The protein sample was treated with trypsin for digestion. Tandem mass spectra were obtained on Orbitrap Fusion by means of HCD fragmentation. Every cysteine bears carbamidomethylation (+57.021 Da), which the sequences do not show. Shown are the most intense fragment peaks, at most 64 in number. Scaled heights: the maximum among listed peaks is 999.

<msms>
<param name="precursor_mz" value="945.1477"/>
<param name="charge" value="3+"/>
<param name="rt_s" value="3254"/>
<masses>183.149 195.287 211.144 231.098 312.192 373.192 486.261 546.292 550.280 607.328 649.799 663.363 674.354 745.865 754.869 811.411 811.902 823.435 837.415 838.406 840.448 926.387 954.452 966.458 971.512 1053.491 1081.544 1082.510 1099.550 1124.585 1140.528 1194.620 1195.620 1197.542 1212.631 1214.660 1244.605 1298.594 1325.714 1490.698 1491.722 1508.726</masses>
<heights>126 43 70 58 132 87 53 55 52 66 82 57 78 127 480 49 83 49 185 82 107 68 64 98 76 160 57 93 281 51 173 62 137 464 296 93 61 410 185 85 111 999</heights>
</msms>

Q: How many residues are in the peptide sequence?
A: Peptide length = 25 residues.

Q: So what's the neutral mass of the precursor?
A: It comes to 2832.421 Da, via (m/z − 1.00728) × 3.

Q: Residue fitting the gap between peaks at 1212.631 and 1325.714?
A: The gap is 113.083, which matches leucine or isoleucine (L/I), residue mass 113.084.

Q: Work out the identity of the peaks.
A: {"546.292": "y4", "674.354": "y5", "837.415": "y6", "966.458": "y7", "1053.491": "y8", "1140.528": "y9", "1197.542": "y10", "1298.594": "y11", "649.799": "y11 2+", "1508.726": "y13", "754.869": "y13 2+", "811.411": "y14 2+", "840.448": "b8", "1099.550": "b10", "1212.631": "b11", "1325.714": "b12", "745.865": "y13-H2O 2+", "1081.544": "b10-H2O", "1194.620": "b11-H2O", "1195.620": "b11-NH3", "183.149": "LP-CO internal", "211.144": "LP internal", "312.192": "PIT internal", "373.192": "LMQ internal"}

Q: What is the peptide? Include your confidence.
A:
  VDGNLDLLMQLLPITGSSEYQELER, probability 0.99

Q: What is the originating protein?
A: SCP-2 sterol transfer family protein (FEAC_01520, A0A0D8FY64), residues 117 to 141.

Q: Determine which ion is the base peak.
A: m/z 1508.726 is assigned as y13, that is, the last 13 residues (PITGSSEYQELER), charge 1+.

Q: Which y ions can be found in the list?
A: y4, y5, y6, y7, y8, y9, y10, y11, y13 and y14.